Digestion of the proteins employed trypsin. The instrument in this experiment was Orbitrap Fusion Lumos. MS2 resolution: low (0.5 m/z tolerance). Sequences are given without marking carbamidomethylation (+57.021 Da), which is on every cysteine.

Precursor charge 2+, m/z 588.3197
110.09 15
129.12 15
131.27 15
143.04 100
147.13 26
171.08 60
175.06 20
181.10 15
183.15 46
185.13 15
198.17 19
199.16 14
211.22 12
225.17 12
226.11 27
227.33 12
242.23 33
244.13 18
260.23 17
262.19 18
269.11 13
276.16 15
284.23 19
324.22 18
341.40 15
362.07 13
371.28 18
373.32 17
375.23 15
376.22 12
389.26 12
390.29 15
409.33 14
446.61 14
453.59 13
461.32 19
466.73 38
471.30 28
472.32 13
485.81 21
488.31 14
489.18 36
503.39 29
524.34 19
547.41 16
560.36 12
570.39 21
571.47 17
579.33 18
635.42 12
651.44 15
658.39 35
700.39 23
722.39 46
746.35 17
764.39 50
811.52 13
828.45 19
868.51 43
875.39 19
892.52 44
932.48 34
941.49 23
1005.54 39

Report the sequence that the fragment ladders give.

Precursor m/z = 588.3197, charge = 2+, neutral mass = 1174.625 Da.

y ladder as read from the C-terminus, with water plus a proton (19.018) as the base:
y1 147.13: +128.11 = K/Q
y2 260.23: +113.10 = L/I
y3 373.32: +113.09 = L/I
y4 488.31: +114.99 = D
y5 635.42: +147.11 = perhaps F, or M(+15.99)
y6 764.39: +128.97 = E
y7 892.52: +128.13 = K/Q
y8 1005.54: +113.02 = L/I
Remainder from the last y ion to MH+: 170.09 = possibly A + V, or G + L/I

b series, N-terminal residue first, counted from a proton (1.007):
b2 171.08: +170.07 = possibly A + V, or G + L/I
b3 284.23: +113.15 = L/I

Reading, N- to C-terminus: [170.07]L(K/Q)E[147.11]DLL(K/Q) (unresolved stretches are given as masses). Mass does not tell L from I, so L stands for either.

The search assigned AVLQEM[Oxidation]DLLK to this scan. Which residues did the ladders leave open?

170.07 Da is AV, whose residues add up to 170.106.
147.11 Da is M[Oxidation], whose residues add up to 147.035.
The peptide's calculated mass is 1174.627 Da.

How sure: 99%
Fragment ions:
147.13: y1
260.23: y2
373.32: y3
488.31: y4
635.42: y5
764.39: y6
892.52: y7
1005.54: y8
503.39: y8^2
171.08: b2
284.23: b3
129.12: y1-H2O
242.23: y2-H2O
471.30: y4-NH3
746.35: y6-H2O
875.39: y7-NH3
524.34: b5-NH3
143.04: a2
579.33: parent-H2O^2